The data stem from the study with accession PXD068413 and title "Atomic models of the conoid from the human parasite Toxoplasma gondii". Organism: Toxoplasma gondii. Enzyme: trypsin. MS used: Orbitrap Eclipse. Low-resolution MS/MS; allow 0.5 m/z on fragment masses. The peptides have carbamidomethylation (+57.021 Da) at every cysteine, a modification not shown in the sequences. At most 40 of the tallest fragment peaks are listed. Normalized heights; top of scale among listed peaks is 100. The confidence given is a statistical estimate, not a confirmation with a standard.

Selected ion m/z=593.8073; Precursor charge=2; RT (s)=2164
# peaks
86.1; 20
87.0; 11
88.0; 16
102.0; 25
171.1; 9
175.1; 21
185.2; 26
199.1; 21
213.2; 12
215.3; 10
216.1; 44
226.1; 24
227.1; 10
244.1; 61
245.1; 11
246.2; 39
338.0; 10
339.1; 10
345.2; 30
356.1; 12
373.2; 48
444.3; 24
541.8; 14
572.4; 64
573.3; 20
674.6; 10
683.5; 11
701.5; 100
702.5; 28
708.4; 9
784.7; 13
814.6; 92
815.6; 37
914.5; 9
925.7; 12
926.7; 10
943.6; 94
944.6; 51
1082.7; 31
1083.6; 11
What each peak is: y1 +R at 175.1 | y2 +A at 246.2 | y4 +VV at 444.3 | y5 +Q at 572.4 | y6 +E at 701.5 | y7 +L at 814.6 | y8 +E at 943.6 | b2 +NE at 244.1 | b3 +E at 373.2 | y6-H2O at 683.5 | b2-H2O at 226.1 | b3-NH3 at 356.1 | a2 at 216.1 | a3 or y3 at 345.2 | imm(L/I) at 86.1 | y5 13C at 573.3 | y6 13C at 702.5 | y7 13C at 815.6 | y8 13C at 944.6
Peptide: NEELEQVVAR
Confidence: near certain, 99%
Modified residues: none | Elemental formula: C49H83N15O19 | Monoisotopic mass: 1185.5990 Da | Precursor mass error: +0.9 ppm | Intensity explained: 74% | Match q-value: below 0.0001 | Protein match: G protein gamma domain-containing protein (TGME49_252880, S8FDT0)